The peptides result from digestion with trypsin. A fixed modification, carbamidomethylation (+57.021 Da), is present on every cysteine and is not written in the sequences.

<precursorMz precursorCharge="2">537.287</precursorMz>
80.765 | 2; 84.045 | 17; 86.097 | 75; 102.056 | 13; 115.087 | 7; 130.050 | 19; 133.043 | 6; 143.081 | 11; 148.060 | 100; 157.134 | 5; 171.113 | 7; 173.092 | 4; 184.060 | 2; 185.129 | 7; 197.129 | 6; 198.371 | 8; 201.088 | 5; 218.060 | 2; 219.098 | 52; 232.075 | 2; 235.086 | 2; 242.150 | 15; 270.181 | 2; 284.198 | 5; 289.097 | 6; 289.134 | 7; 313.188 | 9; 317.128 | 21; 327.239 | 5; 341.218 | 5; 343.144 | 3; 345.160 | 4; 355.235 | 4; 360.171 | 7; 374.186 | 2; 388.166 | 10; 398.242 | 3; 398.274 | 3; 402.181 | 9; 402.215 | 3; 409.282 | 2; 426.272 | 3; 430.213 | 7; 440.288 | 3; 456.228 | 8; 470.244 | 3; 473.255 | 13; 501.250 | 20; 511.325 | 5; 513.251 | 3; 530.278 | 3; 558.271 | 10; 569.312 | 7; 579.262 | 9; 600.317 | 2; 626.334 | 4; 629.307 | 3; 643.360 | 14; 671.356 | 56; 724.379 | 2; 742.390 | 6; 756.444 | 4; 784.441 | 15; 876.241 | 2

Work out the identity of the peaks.
148.060 is y1 +E | 219.098 is y2 +A | 185.129 is b2 +LA | 345.160 is b3 +C | 402.181 is b4 +G | 501.250 is b5 +V | 671.356 is b7 +IG | 784.441 is b8 +L | 130.050 is y1-H2O | 201.088 is y2-H2O | 157.134 is a2 | 374.186 is a4 | 473.255 is a5 | 643.360 is a7 | 756.444 is a8 | 115.087 is int AA-CO | 143.081 is int AA | 171.113 is int IG | 218.060 is int CG | 232.075 is int AC | 242.150 is int GLA | 270.181 is int GVI | 284.198 is int IGL | 289.097 is int ACG | 313.188 is int GLAA | 317.128 is int CGV | 355.235 is int IGLA | 388.166 is int ACGV | 430.213 is int CGVI | 84.045 is Imm-E-H2O | 86.097 is Imm-L/I | 102.056 is Imm-E | 133.043 is Imm-C(cam)

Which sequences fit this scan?
LACGVIGLAAE - 99%

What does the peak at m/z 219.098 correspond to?
The peak at m/z 219.098 belongs to y2, i.e. the last 2 residues (AE), charge 1+.

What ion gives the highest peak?
m/z 148.060 is due to y1, that is, the last residue (E), charge 1+.